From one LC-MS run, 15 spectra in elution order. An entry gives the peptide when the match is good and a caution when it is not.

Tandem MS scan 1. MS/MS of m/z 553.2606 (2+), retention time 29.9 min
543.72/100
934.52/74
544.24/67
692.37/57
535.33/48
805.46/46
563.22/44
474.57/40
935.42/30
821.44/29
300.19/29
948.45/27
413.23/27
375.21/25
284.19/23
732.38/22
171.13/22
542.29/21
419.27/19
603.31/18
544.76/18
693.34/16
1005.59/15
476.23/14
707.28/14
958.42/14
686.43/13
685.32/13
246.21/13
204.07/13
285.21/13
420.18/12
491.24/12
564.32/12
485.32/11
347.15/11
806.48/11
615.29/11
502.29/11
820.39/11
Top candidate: GVSEEEVEAR via the M+1 peak
Conf.: 0.99
Close rivals: -
Calculated monoisotopic mass: 1103.5095 Da | Backbone bonds with an ion: 5 of 9 | Source protein: Uncharacterized protein (AB1Y20_006950, A0AB34J362) | Residues the ladder does not order: G1-V2, S3-E4, E6-V7, A9-R10
Assignments: 246.21: y2, 375.21: y3, 603.31: y5, 732.38: y6, 948.45: y8, 474.57: y8(2+), 502.29: b5, 543.72: parent-18(2+)

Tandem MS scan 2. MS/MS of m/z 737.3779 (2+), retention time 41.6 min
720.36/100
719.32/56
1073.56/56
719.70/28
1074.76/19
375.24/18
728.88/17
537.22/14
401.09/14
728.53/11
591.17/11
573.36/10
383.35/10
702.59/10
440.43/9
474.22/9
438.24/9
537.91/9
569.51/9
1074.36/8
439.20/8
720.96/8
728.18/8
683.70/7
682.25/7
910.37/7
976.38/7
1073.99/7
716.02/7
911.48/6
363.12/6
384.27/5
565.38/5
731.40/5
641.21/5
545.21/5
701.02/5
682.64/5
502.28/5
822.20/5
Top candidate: VATEPASSSVAVAER
Conf.: 0.99
Close rivals: -
Calculated monoisotopic mass: 1472.7471 Da | Backbone bonds with an ion: 6 of 14 | Source protein: ABM domain-containing protein (AB1Y20_012339, A0AB34IRT0) | Residues the ladder does not order: V1-E4, A6-S8, S9-V10, A13-R15
Assignments: 375.24: y3, 474.22: y4, 545.21: y5, 731.40: y7, 976.38: y10, 1073.56: y11, 537.22: y11(2+), 401.09: b4, 728.53: parent-18(2+)

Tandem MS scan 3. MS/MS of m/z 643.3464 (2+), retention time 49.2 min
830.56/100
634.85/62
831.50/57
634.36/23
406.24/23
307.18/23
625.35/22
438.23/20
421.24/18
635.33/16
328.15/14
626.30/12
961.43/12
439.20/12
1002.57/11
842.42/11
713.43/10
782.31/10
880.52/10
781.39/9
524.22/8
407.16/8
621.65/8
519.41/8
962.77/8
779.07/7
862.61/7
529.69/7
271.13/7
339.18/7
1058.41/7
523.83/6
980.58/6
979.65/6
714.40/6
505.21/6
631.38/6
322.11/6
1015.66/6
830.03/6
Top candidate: (+27.99)-AGNGKPTLIVC(+57.02)K
Conf.: 0.90
Close rivals: -
Calculated monoisotopic mass: 1284.6860 Da | Backbone bonds with an ion: 6 of 11 | Source protein: Transketolase (AB1Y20_001619, A0AB34K965) | Residues the ladder does not order: A1-N3, P6-L8, C11-K12
Assignments: 307.18: y2, 406.24: y3, 519.41: y4, 830.56: y7, 1015.66: y9, 271.13: b3, 328.15: b4, 880.52: b9, 979.65: b10, 438.23: b5-18, 862.61: b9-18, 634.36: parent-18(2+), 407.16: y3 M+1, 831.50: y7 M+1

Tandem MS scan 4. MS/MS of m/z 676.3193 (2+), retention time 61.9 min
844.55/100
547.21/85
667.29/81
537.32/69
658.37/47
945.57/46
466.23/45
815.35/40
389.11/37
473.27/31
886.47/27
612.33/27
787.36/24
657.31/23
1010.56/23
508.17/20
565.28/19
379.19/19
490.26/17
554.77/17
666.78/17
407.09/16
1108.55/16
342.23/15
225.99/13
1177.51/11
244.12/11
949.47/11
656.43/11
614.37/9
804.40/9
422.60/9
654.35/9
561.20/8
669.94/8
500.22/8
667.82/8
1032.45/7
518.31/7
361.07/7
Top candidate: (+27.99)-GGTYTGIHASGFR
Conf.: 0.90
Close rivals: -
Calculated monoisotopic mass: 1350.6317 Da | Backbone bonds with an ion: 8 of 12 | Source protein: RNA helicase (AB1Y20_005435, A0AB34J456) | Residues the ladder does not order: G1-T3, I7-H8, G11-F12
Assignments: 379.19: y3, 466.23: y4, 537.32: y5, 787.36: y7, 844.55: y8, 422.60: y8(2+), 945.57: y9, 473.27: y9(2+), 1108.55: y10, 554.77: y10(2+), 244.12: b3, 407.09: b4, 508.17: b5, 565.28: b6, 815.35: b8, 886.47: b9, 1177.51: b12, 361.07: y3-18, 657.31: y6-17, 225.99: b3-18, 389.11: b4-18, 490.26: b5-18, 547.21: b6-18, 667.29: parent-18(2+)

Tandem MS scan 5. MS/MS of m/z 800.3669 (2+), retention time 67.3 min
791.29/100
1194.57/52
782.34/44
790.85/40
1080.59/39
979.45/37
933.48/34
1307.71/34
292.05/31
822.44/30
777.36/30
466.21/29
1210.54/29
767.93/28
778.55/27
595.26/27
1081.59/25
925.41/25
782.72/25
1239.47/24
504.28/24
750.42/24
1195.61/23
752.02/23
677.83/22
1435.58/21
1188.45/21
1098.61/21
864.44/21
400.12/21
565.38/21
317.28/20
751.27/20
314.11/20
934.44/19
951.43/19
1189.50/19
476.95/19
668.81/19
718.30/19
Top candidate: MC(+57.02)INTDNGQTFAVK via the M+1 peak
Conf.: 0.99
Close rivals: -
Calculated monoisotopic mass: 1597.7229 Da | Backbone bonds with an ion: 8 of 13 | Source protein: Protein kinase domain-containing protein (AB1Y20_003162, A0AB34JDT4) | Residues the ladder does not order: M1-C2, G8-Q9, T10-F11, A12-K14
Assignments: 317.28: y3, 565.38: y5, 750.42: y7, 864.44: y8, 979.45: y9, 1080.59: y10, 1194.57: y11, 1307.71: y12, 292.05: b2, 718.30: b6-17, 1435.58: b13-17, 791.29: parent-18(2+), 1081.59: y10 M+1, 1195.61: y11 M+1

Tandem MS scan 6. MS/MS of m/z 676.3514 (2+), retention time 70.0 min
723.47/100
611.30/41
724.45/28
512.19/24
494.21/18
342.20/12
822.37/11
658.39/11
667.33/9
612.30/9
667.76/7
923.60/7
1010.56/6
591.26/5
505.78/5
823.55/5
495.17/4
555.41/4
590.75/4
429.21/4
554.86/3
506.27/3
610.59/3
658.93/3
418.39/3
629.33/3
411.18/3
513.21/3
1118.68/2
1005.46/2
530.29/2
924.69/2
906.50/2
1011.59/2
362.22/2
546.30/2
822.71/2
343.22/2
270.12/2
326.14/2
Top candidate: C(+39.99)VVSTVPAHALSK
Conf.: 0.70
Close rivals: other (0.30)
Assignments: 418.39: y4, 555.41: y5, 723.47: y7, 822.37: y8, 923.60: y9, 1010.56: y10, 505.78: y10(2+), 342.20: b3, 429.21: b4, 530.29: b5, 629.33: b6, 1005.46: b10, 1118.68: b11, 411.18: b4-18, 512.19: b5-18, 611.30: b6-18, 667.33: parent-18(2+), 612.30: b6-18 M+1, 724.45: y7 M+1, 924.69: y9 M+1, 1011.59: y10 M+1

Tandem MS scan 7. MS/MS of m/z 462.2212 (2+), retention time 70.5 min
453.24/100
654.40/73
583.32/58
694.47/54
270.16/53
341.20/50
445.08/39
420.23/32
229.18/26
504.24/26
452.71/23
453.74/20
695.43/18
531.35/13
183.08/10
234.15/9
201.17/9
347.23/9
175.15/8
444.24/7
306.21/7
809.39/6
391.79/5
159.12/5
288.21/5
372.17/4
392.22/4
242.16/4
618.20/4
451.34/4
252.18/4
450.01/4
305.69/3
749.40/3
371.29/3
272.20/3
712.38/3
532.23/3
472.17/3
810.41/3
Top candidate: (+27.99)-IQAYNMR
Conf.: 0.90
Close rivals: -
Calculated monoisotopic mass: 922.4331 Da | Backbone bonds with an ion: 6 of 6 | Source protein: Uncharacterized protein (AB1Y20_013387, A0AB34IGJ4) | Residues the ladder does not order: none
Assignments: 175.15: y1, 306.21: y2, 420.23: y3, 583.32: y4, 654.40: y5, 391.79: y6(2+), 270.16: b2, 341.20: b3, 504.24: b4, 618.20: b5, 749.40: b6, 288.21: y2-18, 252.18: b2-18, 242.16: a2, 453.24: parent-18(2+)

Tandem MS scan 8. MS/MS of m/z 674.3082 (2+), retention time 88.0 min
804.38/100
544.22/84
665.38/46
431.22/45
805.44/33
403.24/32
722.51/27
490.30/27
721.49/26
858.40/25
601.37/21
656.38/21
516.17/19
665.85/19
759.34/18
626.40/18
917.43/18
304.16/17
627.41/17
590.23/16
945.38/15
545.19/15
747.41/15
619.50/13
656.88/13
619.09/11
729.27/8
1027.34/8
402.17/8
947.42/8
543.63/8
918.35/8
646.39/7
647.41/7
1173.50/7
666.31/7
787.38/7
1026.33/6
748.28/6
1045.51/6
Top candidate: (+27.99)-TWDIGQESVER
Conf.: 0.90
Close rivals: -
Calculated monoisotopic mass: 1346.6103 Da | Backbone bonds with an ion: 8 of 10 | Source protein: Uncharacterized protein (AB1Y20_016722, A0AB34IBW7) | Residues the ladder does not order: T1-D3
Assignments: 304.16: y2, 403.24: y3, 490.30: y4, 619.50: y5, 747.41: y6, 804.38: y7, 917.43: y8, 431.22: b3, 544.22: b4, 601.37: b5, 729.27: b6, 858.40: b7, 945.38: b8, 1173.50: b10, 787.38: y7-17, 1026.33: b9-18, 516.17: a4, 665.38: parent-18(2+), 545.19: b4 M+1, 748.28: y6 M+1, 805.44: y7 M+1, 918.35: y8 M+1

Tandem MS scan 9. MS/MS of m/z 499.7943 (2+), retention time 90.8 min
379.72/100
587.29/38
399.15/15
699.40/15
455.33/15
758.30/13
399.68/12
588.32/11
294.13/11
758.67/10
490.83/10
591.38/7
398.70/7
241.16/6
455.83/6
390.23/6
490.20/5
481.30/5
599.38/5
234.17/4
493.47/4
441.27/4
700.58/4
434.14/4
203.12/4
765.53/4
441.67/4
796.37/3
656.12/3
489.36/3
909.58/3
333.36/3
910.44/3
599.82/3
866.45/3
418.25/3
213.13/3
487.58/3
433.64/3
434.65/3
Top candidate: (+27.99)-VLPASLGVSK
Conf.: 0.40
Close rivals: other (0.60)
Assignments: 234.17: y2, 333.36: y3, 390.23: y4, 758.30: y8, 379.72: y8(2+), 241.16: b2, 765.53: b8, 591.38: b6-18, 213.13: a2, 490.83: parent-18(2+)

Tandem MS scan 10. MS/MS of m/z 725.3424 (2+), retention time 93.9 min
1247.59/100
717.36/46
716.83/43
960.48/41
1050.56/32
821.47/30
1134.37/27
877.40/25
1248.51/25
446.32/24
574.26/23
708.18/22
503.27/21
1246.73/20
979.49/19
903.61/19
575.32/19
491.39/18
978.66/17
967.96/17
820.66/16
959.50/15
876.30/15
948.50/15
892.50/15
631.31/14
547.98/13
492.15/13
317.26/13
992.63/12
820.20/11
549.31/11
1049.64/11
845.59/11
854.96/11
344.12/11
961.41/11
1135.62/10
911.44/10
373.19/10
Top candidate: (+27.99)-ISDFGGGDVQEIGK
Conf.: 0.90
Close rivals: -
Calculated monoisotopic mass: 1448.6783 Da | Backbone bonds with an ion: 7 of 13 | Source protein: ATP synthase subunit alpha (AB1Y20_004605, A0AB34IZR1) | Residues the ladder does not order: I1-D3, G7-V9, G13-K14
Assignments: 317.26: y3, 446.32: y4, 574.26: y5, 845.59: y8, 959.50: y10, 344.12: b3, 491.39: b4, 876.30: b9, 1246.73: b12, 716.83: parent-18(2+)

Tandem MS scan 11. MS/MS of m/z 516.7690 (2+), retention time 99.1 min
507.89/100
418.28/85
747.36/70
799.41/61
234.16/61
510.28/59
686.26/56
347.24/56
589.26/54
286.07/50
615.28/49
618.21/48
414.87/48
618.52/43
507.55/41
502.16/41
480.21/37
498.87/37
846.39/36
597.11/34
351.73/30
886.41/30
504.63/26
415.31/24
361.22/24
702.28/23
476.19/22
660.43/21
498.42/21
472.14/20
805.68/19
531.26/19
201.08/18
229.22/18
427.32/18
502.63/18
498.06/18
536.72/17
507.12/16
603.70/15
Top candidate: (+27.99)-WAESIALSK
Conf.: 0.90
Close rivals: -
Calculated monoisotopic mass: 1031.5288 Da | Backbone bonds with an ion: 7 of 8 | Source protein: Clathrin heavy chain (AB1Y20_005212, A0AB34J4Q6) | Residues the ladder does not order: W1-A2
Assignments: 234.16: y2, 347.24: y3, 418.28: y4, 531.26: y5, 618.21: y6, 747.36: y7, 286.07: b2, 415.31: b3, 502.16: b4, 615.28: b5, 686.26: b6, 799.41: b7, 886.41: b8, 507.89: parent-18(2+)

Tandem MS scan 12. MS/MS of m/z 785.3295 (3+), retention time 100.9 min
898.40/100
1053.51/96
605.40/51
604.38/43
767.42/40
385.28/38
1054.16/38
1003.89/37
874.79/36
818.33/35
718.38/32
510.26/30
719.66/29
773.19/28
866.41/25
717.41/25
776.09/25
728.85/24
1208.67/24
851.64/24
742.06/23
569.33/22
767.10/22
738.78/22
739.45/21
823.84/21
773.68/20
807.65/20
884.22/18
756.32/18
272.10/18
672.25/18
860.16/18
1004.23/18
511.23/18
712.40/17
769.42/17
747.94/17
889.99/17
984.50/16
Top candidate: FTVDC(+57.02)SQPVDDGIMDAASFEK + a sodium ion in place of a proton (+21.982 Da) (site open)
Conf.: 0.40
Close rivals: other (0.60)
Assignments: 510.26: y4, 767.42: y7, 898.40: y8, 747.94: y14(2+), 1003.89: y18(2+), 1053.51: y19(2+), 860.16: b7, 672.25: b12(2+), 728.85: b13(2+)

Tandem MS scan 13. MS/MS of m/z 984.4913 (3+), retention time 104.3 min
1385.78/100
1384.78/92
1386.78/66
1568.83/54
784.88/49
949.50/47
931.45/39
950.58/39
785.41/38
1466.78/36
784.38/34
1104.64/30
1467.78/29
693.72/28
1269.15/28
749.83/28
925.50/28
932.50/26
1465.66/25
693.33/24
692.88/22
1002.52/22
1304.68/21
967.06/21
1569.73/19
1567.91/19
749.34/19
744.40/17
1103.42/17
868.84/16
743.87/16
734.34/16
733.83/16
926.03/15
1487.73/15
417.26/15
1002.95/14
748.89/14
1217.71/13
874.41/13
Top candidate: (+27.99)-IFLHHSSVPYTEGAPALTEEDVLAAQK
Conf.: 0.35
Close rivals: other (0.65)
Assignments: 417.26: y4, 744.40: y7, 1002.52: y9, 1103.42: y10, 1384.78: y13, 693.33: y13(2+), 949.50: b8, 749.34: b13(2+), 1567.91: b14, 784.38: b14(2+), 868.84: b16(2+), 693.72: b19(3+), 1104.64: b20(2+), 931.45: b8-18, 932.50: b8-18 M+1

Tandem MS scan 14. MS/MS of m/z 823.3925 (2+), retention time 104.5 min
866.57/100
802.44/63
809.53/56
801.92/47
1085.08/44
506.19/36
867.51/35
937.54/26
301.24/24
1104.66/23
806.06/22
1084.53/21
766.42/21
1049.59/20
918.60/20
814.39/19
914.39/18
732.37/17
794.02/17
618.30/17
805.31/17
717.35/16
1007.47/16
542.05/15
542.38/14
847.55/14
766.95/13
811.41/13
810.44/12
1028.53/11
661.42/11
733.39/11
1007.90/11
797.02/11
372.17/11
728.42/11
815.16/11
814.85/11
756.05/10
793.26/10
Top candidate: PADGSGGGEADLLSMLR
Conf.: 0.85
Close rivals: other (0.15)
Calculated monoisotopic mass: 1644.7777 Da | Backbone bonds with an ion: 5 of 16 | Residues the ladder does not order: P1-G7, G8-E9, S14-R17
Assignments: 506.19: y4, 732.37: y6, 847.55: y7, 918.60: y8, 1104.66: y10, 542.05: b7, 728.42: b9, 914.39: b11, 814.39: parent-18(2+)

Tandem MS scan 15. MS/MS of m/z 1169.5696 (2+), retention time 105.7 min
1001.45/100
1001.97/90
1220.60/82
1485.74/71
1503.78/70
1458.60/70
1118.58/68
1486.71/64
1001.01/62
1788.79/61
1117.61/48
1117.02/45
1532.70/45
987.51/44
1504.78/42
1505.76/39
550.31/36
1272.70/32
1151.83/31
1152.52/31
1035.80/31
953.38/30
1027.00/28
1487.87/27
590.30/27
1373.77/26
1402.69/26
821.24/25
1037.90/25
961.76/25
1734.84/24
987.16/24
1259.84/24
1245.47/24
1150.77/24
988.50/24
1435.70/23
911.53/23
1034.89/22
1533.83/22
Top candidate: (+27.99)-GVVAPYSGEVMGPLFGAGAPSIFS
Conf.: 0.40
Close rivals: other (0.60)
Assignments: 550.31: y5, 953.38: y10, 1220.60: y13, 987.51: b10, 1118.58: b11, 1272.70: b13, 1532.70: b15, 1788.79: b19, 988.50: b10 M+1, 1533.83: b15 M+1

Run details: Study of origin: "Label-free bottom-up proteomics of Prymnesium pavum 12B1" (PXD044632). The sample derives from Prymnesium parvum. Conditions of this sample: strain: 12B1; material: lyophilized cell pellet; extract: tryptic peptides (urea/SDS lysate). Protease: trypsin. MS instrument: Orbitrap Fusion | fragmentation: CID. Fragment m/z values are accurate only to about 0.5.